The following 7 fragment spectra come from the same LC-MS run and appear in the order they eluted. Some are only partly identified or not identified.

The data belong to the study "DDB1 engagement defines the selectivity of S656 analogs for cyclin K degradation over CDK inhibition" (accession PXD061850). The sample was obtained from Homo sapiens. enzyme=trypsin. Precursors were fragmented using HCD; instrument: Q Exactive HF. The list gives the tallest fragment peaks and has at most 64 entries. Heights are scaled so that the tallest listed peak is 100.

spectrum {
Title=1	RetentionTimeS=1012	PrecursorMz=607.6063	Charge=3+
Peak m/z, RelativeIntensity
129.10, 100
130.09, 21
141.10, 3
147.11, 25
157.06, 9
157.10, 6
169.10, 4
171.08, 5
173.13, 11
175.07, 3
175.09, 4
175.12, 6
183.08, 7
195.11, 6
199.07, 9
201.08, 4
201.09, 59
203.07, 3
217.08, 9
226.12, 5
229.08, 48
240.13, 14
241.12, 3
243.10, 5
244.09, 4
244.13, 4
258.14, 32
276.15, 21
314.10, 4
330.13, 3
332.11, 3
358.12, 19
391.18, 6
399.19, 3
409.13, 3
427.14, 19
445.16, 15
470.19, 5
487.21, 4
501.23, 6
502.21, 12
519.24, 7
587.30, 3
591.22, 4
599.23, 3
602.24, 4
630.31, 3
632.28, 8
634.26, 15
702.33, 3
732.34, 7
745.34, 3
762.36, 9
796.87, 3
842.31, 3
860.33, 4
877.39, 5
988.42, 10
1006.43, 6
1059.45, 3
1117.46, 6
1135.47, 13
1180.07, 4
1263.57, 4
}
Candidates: {"[Delta:H(2)C(2)]-SDESIKEEDKDQDEK": "90%"}
Modified residues: an acetaldehyde adduct on the N-terminus | Precursor error: +0.6 ppm
Marked peaks: 129.10 = y1-H2O | 130.09 = y1-NH3 | 147.11 = y1 | 199.07 = internal-ES-H2O | 201.09 = a2 | 217.08 = internal-ES | 229.08 = b2 | 244.09 = internal-DQ | 244.13 = internal-DK | 258.14 = y2-H2O | 276.15 = y2 | 314.10 = internal-DES-H2O | 330.13 = a3 | 332.11 = internal-DES | 358.12 = b3 | 391.18 = y3 | 399.19 = b7-H2O^2+ | 427.14 = b4-H2O | 445.16 = b4 | 487.21 = internal-DKDQ | 501.23 = y4-H2O | 502.21 = y4-NH3 | 519.24 = y4 | 632.28 = y10^2+ | 634.26 = y5 | 732.34 = y12^2+ | 745.34 = y6-NH3 | 762.36 = y6 | 796.87 = y13^2+ | 877.39 = y7 | 988.42 = y8-H2O | 1006.43 = y8 | 1059.45 = b9 | 1117.46 = y9-H2O | 1135.47 = y9 | 1263.57 = y10

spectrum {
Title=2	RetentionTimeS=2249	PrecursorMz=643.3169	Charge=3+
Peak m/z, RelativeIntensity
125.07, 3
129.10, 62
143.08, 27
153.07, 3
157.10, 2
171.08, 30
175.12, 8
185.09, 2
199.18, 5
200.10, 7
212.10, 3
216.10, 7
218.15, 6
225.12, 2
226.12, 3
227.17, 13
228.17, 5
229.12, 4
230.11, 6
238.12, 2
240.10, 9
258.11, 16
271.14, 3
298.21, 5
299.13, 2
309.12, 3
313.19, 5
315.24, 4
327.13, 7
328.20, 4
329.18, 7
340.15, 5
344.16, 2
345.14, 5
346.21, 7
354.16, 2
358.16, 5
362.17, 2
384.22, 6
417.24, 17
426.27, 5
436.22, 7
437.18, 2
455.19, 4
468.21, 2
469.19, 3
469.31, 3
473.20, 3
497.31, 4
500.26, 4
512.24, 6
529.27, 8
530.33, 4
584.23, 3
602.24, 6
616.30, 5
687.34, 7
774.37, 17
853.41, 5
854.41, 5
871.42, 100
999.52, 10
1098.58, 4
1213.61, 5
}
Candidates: {"[Delta:H(2)C(2)]-SGSSQELDVKPSASPQER": "90%"}
Modified residues: an acetaldehyde adduct on the N-terminus | Precursor error: +0.3 ppm
Marked peaks: 143.08 = a2 | 153.07 = b2-H2O | 157.10 = internal-PS-CO | 171.08 = b2 | 175.12 = y1 | 185.09 = internal-PS | 216.10 = internal-SQ | 226.12 = internal-PQ | 228.17 = internal-VK | 229.12 = internal-LD | 230.11 = a3 | 240.10 = b3-H2O | 258.11 = b3 | 313.19 = internal-KPS | 327.13 = b4-H2O | 340.15 = internal-ELD-H2O | 345.14 = b4 | 358.16 = internal-ELD | 384.22 = internal-KPSA | 436.22 = y8^2+ | 455.19 = b5-H2O | 473.20 = b5 | 500.26 = y9^2+ | 512.24 = y4-NH3 | 529.27 = y4 | 584.23 = b6-H2O | 602.24 = b6 | 616.30 = y5 | 687.34 = y6 | 774.37 = y7 | 853.41 = y8-H2O | 854.41 = y8-NH3 | 871.42 = y8 | 999.52 = y9 | 1098.58 = y10 | 1213.61 = y11

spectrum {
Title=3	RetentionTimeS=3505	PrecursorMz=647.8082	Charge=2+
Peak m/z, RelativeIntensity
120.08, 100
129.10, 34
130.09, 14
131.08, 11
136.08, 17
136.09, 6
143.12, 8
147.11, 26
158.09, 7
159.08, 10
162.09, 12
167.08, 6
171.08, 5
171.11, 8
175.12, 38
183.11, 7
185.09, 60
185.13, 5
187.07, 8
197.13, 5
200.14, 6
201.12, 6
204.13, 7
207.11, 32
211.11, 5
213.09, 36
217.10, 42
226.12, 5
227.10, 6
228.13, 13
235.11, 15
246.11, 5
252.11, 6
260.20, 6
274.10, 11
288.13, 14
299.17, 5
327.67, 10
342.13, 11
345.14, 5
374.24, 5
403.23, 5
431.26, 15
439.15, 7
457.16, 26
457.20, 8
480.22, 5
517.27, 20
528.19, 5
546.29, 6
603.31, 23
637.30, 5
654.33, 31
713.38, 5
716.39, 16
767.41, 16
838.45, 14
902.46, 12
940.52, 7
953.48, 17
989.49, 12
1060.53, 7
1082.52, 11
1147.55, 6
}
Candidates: {"[Delta:H(2)C(2)]-DAEDALHNLDR": "80%"}
Marked peaks: 158.09 = y1-NH3 | 175.12 = y1 | 185.09 = a2 | 213.09 = b2 | 327.67 = y5^2+ | 342.13 = b3 | 403.23 = y3 | 439.15 = b4-H2O | 457.16 = b4 | 480.22 = internal-HNLD | 517.27 = y4 | 528.19 = b5 | 637.30 = y5-NH3 | 654.33 = y5 | 767.41 = y6 | 838.45 = y7 | 953.48 = y8 | 1082.52 = y9

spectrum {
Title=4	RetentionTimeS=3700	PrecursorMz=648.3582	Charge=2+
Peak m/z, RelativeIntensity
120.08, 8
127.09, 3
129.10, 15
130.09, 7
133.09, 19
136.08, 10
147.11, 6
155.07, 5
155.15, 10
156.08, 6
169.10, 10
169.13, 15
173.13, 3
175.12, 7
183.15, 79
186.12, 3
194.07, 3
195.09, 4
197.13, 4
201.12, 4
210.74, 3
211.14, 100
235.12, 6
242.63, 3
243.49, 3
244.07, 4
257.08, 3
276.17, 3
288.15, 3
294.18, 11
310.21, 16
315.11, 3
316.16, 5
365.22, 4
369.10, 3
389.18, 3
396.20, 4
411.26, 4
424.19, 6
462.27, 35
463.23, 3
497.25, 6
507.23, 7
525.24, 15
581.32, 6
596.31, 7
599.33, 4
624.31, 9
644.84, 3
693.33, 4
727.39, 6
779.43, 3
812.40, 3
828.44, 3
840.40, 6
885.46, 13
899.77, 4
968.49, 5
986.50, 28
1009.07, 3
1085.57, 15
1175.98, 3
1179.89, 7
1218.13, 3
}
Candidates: {"[Delta:H(2)C(2)]-IAVTGTGAHPAFK": "85%"}
Modified residues: an acetaldehyde adduct on the N-terminus | Precursor error: -1.2 ppm
Marked peaks: 120.08 = Imm-F | 129.10 = y1-H2O | 130.09 = y1-NH3 | 147.11 = y1 | 169.10 = internal-PA | 173.13 = internal-VT-CO | 183.15 = a2 | 201.12 = internal-VT | 211.14 = b2 | 235.12 = internal-HP | 276.17 = y2-H2O | 294.18 = y2 | 310.21 = b3 | 316.16 = internal-PAF | 365.22 = y3 | 411.26 = b4 | 462.27 = y4 | 599.33 = y5 | 727.39 = y7 | 828.44 = y8 | 885.46 = y9 | 968.49 = y10-H2O | 986.50 = y10 | 1085.57 = y11

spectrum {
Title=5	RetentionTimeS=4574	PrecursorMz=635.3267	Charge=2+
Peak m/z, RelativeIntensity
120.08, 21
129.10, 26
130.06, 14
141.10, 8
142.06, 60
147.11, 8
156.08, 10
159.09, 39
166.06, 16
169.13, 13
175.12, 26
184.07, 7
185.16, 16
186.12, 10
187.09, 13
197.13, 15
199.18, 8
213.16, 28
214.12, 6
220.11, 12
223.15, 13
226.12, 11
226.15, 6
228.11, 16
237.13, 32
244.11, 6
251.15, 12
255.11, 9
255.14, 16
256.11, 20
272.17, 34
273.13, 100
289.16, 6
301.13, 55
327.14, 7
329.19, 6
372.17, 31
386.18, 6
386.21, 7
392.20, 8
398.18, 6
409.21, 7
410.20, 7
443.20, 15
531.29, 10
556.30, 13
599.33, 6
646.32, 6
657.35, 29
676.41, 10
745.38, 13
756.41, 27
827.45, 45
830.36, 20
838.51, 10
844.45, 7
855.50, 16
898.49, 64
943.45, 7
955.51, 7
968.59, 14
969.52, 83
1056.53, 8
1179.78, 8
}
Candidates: {"[Carbamidomethyl]-GWAAAVTFHPR": "70%"}
Marked peaks: 120.08 = Imm-F | 159.09 = Imm-W | 175.12 = y1 | 214.12 = internal-AAA | 255.14 = y2-NH3 | 272.17 = y2 | 273.13 = a2 | 301.13 = b2 | 372.17 = b3 | 386.18 = internal-TFH | 392.20 = y3-NH3 | 443.20 = b4 | 556.30 = y4 | 657.35 = y5 | 756.41 = y6 | 827.45 = y7 | 898.49 = y8 | 969.52 = y9

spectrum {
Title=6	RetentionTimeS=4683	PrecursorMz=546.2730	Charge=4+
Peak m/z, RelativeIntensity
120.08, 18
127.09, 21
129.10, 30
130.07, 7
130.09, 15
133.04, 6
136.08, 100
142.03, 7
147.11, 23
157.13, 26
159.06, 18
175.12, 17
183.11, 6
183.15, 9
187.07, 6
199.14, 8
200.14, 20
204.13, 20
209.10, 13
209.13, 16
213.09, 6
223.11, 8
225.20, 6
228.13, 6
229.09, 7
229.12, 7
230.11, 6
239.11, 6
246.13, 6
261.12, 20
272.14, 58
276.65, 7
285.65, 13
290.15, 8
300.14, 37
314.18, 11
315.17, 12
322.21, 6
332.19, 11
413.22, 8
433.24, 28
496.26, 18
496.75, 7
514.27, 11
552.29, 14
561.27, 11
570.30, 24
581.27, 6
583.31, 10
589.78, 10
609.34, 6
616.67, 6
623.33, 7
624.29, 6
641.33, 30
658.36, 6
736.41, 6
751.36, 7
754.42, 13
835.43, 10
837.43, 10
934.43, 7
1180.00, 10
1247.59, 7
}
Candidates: {"[Delta:H(2)C(2)]-LC[Carbamidomethyl]LTLHNNEGSYLAHTQGK": "85%"}
Modified residues: an acetaldehyde adduct on the N-terminus and carbamidomethylation on C2 | Precursor error: -0.4 ppm
Marked peaks: 129.10 = y1-H2O | 130.09 = y1-NH3 | 133.04 = Imm-C(cam) | 136.08 = Imm-Y | 147.11 = y1 | 187.07 = internal-EG | 204.13 = y2 | 209.10 = internal-AH | 229.09 = internal-NN | 230.11 = internal-TQ | 239.11 = internal-HT | 272.14 = a2 | 276.65 = y5-H2O^2+ | 285.65 = y5^2+ | 300.14 = b2 | 314.18 = y3-H2O | 315.17 = y3-NH3 | 332.19 = y3 | 413.22 = b3 | 433.24 = y4 | 496.26 = b4-H2O | 496.75 = b8^2+ | 514.27 = b4 | 552.29 = y5-H2O | 561.27 = b9^2+ | 570.30 = y5 | 581.27 = b10-NH3^2+ | 589.78 = b10^2+ | 609.34 = b5-H2O | 623.33 = y6-H2O | 624.29 = b11-H2O^2+ | 641.33 = y6 | 736.41 = y7-H2O | 754.42 = y7 | 1247.59 = b11-H2O

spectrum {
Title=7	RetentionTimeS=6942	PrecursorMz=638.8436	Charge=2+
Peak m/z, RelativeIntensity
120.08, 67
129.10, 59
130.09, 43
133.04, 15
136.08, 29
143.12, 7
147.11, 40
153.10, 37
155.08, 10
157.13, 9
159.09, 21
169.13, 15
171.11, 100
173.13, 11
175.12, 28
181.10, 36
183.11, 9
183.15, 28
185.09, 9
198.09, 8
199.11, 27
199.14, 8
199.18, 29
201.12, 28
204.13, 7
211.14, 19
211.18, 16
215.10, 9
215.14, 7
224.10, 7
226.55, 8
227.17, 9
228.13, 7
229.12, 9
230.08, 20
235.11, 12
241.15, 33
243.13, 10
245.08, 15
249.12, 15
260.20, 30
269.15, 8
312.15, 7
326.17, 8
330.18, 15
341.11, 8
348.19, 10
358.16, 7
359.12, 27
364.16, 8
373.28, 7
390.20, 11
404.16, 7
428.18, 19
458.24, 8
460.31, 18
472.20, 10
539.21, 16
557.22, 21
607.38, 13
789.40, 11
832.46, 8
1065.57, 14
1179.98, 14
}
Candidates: {"[Delta:H(2)C(2)]-ATNDEIFSILK": "90%"}
Modified residues: an acetaldehyde adduct on the N-terminus | Precursor error: +1.2 ppm
Marked peaks: 120.08 = Imm-F | 129.10 = y1-H2O | 130.09 = y1-NH3 | 147.11 = y1 | 171.11 = a2 | 181.10 = b2-H2O | 199.11 = b2 | 260.20 = y2 | 330.18 = internal-IFS-H2O | 341.11 = internal-NDE-H2O | 348.19 = internal-IFS | 358.16 = internal-DEI | 359.12 = internal-NDE | 373.28 = y3 | 390.20 = internal-EIF | 428.18 = b4 | 460.31 = y4 | 472.20 = internal-NDEI | 539.21 = b5-H2O | 557.22 = b5 | 607.38 = y5